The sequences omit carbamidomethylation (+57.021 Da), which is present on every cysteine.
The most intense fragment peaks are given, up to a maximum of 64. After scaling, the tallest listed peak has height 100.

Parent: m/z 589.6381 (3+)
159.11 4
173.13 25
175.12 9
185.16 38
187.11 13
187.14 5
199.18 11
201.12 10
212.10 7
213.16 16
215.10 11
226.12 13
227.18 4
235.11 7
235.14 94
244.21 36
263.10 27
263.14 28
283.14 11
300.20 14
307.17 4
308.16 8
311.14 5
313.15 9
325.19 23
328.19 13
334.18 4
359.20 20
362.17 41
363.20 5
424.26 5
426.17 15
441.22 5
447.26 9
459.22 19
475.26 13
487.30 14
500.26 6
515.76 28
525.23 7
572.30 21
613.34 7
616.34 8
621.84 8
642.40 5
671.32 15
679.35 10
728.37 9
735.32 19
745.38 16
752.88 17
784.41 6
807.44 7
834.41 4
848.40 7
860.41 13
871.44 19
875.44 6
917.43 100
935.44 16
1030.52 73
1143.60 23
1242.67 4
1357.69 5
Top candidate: VYFDVIIGDEEKPSR (99%)
Mods: none
Molecular formula: C80H123N19O26
Explained intensity: 71%
Bond coverage: 13 of 14
Organism: Entamoeba histolytica
Measured neutral mass: 1765.892 Da
Assigned peaks:
175.12: y1
185.16: int. VI-28
187.11: int. DV-28
199.18: int. II-28
213.16: int. VI
215.10: int. DV
227.18: int. II
235.11: int. FD-28
235.14: a2
263.10: int. FD
263.14: b2
283.14: int. YF-28
311.14: int. YF
328.19: int. DVI
359.20: y3
362.17: int. FDV
426.17: int. YFD
459.22: y8^2+
475.26: int. FDVI
487.30: y4
515.76: y9^2+
525.23: b4
572.30: y10^2+
616.34: y5
621.84: y11^2+
679.35: y12^2+
745.38: y6
752.88: y13^2+
834.41: y14^2+
860.41: y7
917.43: y8
1030.52: y9
1143.60: y10
1242.67: y11
1357.69: y12

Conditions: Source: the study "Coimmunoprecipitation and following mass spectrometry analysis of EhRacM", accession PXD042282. The analysed material came from Entamoeba histolytica HM-1:IMSS. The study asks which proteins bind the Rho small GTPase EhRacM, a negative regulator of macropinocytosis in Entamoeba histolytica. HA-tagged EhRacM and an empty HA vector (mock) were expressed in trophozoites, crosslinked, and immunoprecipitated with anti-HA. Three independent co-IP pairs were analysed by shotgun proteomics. Proteolytic enzyme: trypsin. Source instrument: Orbitrap Fusion Lumos.